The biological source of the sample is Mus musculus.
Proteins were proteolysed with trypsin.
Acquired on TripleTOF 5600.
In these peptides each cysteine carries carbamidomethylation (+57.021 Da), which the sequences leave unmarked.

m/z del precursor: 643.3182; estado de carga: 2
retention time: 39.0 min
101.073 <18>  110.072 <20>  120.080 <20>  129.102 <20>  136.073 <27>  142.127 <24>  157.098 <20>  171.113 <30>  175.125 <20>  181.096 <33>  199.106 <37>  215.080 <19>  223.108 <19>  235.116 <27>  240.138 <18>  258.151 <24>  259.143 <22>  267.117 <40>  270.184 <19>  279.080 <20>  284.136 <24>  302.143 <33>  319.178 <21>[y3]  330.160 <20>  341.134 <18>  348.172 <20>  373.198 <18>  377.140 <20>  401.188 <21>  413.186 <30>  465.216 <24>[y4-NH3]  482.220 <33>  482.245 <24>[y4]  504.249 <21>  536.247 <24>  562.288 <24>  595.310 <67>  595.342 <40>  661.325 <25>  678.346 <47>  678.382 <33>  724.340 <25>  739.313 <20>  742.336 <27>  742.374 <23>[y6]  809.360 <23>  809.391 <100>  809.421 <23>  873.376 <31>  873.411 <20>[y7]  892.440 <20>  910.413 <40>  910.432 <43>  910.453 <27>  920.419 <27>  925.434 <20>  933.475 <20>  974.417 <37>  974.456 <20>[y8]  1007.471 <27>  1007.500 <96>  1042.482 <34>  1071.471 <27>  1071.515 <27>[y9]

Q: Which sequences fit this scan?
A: LTPTMM[+15.9949]LYSGR (0.95)

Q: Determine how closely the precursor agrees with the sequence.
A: The theoretical m/z is 643.3176, which gives an error of +0.9 ppm.

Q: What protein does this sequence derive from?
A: Branched-chain alpha-ketoacid dehydrogenase kinase (Bckdk, O55028), residues 70 to 80.